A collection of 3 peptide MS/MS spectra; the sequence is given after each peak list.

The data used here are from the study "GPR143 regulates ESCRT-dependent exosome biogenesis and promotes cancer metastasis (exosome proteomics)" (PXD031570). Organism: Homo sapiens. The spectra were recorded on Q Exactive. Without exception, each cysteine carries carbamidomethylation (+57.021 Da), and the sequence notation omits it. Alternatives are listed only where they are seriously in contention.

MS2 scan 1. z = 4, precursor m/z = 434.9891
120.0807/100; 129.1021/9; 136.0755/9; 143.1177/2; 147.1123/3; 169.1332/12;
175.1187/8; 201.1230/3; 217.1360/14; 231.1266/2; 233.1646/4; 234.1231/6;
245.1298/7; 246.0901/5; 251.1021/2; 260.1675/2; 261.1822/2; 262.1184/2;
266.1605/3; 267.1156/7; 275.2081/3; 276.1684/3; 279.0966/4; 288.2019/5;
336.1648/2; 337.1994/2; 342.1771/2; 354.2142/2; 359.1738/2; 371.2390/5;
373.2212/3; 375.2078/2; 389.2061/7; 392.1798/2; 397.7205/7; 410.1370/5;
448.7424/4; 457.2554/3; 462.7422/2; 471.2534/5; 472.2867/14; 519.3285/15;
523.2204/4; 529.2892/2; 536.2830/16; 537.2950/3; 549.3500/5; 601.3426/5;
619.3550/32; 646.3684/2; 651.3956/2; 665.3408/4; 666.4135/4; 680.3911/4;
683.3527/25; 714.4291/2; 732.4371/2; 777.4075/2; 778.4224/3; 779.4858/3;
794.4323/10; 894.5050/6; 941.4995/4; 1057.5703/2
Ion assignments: 175.1187: y1 +R, 288.2019: y2 +L, 536.2830: y4 +TM[Oxidation], 683.3527: y5 +F, 342.1771: y5++, 266.1605: b2 +KH, 337.1994: b3 +A, 549.3500: b5 +VL, 680.3911: b6 +M, 794.4323: b7 +N, 397.7205: b7++, 941.4995: b8 +F, 471.2534: b8++, 371.2390: y3-CH4SO, 472.2867: y4-CH4SO, 619.3550: y5-CH4SO, 665.3408: y5-H2O, 732.4371: y6-CH4SO, 778.4224: y6-H2O, 777.4075: b7-NH3, 389.2061: b7-NH3++, 462.7422: b8-NH3++, 217.1360: int LM-CO, 234.1231: int NF-CO, 245.1298: int LM, 246.0901: int MN, 262.1184: int NF, 359.1738: int LMN, 375.2078: int NFL, 120.0807: imm. F, 537.2950: y4 isotope
Proposed sequence: KHAVLMNFLFTM[Oxidation]LR (prob. 99%)

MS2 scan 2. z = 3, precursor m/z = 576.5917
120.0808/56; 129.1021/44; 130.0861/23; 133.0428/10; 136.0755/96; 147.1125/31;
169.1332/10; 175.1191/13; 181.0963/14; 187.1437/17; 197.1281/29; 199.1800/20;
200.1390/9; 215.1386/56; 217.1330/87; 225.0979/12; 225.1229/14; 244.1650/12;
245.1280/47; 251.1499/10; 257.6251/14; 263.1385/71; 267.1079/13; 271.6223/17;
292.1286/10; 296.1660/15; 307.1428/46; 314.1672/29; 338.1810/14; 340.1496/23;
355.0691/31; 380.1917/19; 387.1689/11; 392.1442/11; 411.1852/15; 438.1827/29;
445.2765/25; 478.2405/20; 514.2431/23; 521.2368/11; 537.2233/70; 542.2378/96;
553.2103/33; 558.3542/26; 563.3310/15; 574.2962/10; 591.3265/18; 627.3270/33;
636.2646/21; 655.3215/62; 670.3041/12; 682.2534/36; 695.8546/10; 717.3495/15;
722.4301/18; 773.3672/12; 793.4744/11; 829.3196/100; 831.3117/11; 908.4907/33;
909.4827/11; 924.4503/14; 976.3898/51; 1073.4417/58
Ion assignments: 147.1125: y1 +K, 307.1428: y2 +C, 438.1827: y3 +M, 553.2103: y4 +D, 682.2534: y5 +E, 829.3196: y6 +F, 976.3898: y7 +F, 1073.4417: y8 +P, 537.2233: y8++, 542.2378: b4, 271.6223: b4++, 655.3215: b5 +I, 129.1021: y1-H2O, 130.0861: y1-NH3, 387.1689: b3-H2O, 478.2405: b4-CH4SO, 591.3265: b5-CH4SO, 514.2431: a4, 627.3270: a5, 380.1917: int EHI, 392.1442: int FED, 521.2368: int PFFE, 636.2646: int PFFED, 120.0808: imm. F, 133.0428: imm. C(cam)
Proposed sequence: M[Oxidation]KEHIPFFEDMCK (prob. 99%)

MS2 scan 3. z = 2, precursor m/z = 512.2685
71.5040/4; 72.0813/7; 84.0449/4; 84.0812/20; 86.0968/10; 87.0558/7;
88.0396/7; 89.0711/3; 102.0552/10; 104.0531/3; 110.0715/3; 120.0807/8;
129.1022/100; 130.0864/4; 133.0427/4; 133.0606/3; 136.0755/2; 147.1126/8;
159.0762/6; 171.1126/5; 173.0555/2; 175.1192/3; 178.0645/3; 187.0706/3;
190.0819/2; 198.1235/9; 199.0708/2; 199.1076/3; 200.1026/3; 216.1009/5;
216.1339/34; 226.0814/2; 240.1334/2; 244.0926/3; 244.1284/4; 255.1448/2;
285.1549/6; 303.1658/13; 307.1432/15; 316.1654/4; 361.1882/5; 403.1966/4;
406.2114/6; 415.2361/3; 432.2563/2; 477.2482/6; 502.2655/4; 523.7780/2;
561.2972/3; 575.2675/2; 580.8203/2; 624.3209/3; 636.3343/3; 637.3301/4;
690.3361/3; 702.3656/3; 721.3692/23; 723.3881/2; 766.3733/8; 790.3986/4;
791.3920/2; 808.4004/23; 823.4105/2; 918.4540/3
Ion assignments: 147.1126: y1 +K, 307.1432: y2 +C, 406.2114: y3 +V, 477.2482: y4 +A, 624.3209: y5 +F, 721.3692: y6 +P, 361.1882: y6++, 808.4004: y7 +S, 216.1339: b2 +SK, 303.1658: b3 +S, 129.1022: y1-H2O, 130.0864: y1-NH3, 198.1235: b2-H2O, 199.1076: b2-NH3, 285.1549: b3-H2O, 316.1654: int PFA, 403.1966: int SPFA, 415.2361: int PFAV, 575.2675: int PFAVC, 72.0813: imm. V, 84.0812: imm. K-NH3, 120.0807: imm. F, 133.0427: imm. C(cam)
Proposed sequence: SKSPFAVCK (prob. 99%)